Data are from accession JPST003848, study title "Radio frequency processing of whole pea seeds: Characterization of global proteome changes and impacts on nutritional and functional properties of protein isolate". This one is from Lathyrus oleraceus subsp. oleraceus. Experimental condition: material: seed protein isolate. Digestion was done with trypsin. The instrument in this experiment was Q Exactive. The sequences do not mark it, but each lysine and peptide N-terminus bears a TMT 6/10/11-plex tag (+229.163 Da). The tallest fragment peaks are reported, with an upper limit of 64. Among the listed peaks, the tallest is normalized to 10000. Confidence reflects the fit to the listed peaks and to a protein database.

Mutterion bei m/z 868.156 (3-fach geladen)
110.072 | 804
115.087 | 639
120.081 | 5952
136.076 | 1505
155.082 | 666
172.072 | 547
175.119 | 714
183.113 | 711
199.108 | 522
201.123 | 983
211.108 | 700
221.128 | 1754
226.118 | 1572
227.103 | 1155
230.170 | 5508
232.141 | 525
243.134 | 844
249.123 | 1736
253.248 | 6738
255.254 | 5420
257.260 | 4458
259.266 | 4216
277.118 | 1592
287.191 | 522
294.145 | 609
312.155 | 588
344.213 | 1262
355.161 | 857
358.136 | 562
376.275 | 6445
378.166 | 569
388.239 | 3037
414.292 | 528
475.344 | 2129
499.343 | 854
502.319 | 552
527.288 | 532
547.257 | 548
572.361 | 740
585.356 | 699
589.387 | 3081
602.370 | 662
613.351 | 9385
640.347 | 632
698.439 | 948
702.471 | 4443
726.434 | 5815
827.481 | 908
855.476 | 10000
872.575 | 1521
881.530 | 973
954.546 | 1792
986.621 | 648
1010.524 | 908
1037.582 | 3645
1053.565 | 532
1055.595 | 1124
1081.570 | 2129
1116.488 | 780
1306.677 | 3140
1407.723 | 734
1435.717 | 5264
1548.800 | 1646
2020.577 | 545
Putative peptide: GTPQIEVTFEVDANGILNVK [99%]
Mods: only the fixed ones; Chemical formula: C111[13C]8H194N26[15N]2O36; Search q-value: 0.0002; Observed mass: 2601.446 Da; Residues the ladder does not order: P3-Q4, F9-A13, G15-I16
Ion assignments:
immonium F 120.081
int NG 172.072
int VT-18 183.113
int TP 199.108
int VT 201.123
int TF-28 221.128
int PQ 226.118
whole tag 230.170
int IE 243.134
int TF 249.123
int FE 277.118
b1 287.191
int DANG 358.136
y1 376.275
int TFE 378.166
b2 388.239
y2 475.344
y3-17 572.361
a4 585.356
y3 589.387
b4 613.351
a5 698.439
y4 702.471
b5 726.434
a6 827.481
b6 855.476
y6 872.575
b7 954.546
y7 986.621
b8-18 1037.582
b8 1055.595